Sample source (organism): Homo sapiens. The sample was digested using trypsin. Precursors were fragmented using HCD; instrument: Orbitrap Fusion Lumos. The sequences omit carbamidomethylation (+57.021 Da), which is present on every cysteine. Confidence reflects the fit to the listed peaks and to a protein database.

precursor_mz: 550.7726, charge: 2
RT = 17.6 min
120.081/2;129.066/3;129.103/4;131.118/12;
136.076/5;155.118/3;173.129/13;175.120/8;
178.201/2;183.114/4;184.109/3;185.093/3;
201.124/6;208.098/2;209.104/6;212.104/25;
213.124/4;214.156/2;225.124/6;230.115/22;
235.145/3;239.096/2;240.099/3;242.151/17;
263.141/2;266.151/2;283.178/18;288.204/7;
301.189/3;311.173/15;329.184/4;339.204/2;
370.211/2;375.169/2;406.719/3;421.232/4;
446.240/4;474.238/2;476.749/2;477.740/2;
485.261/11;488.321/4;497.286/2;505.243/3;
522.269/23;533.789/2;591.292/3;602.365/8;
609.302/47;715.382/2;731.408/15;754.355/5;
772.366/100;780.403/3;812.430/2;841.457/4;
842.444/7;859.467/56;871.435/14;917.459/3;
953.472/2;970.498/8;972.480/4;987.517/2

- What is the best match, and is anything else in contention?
  GATVYSPSRY
ID confidence: firm

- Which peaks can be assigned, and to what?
  y4 522.269; y5 609.302; y6 772.366; y7 871.435; y8 972.480; b2 129.066; b3 230.115; b4 329.184; y4-17 505.243; y5-18 591.292; y6-18 754.355; y8-18^2 477.740; b3-18 212.104; b4-18 311.173; b5-18 474.238; a4 301.189; internal-TV-28 173.129; internal-TV-18 183.114; internal-SP 185.093; internal-TV 201.124; internal-VY-28 235.145; internal-VY 263.141; imm. Y 136.076

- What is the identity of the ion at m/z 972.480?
  What appears at m/z 972.480 is y8, namely the last 8 residues (TVYSPSRY), charge 1+.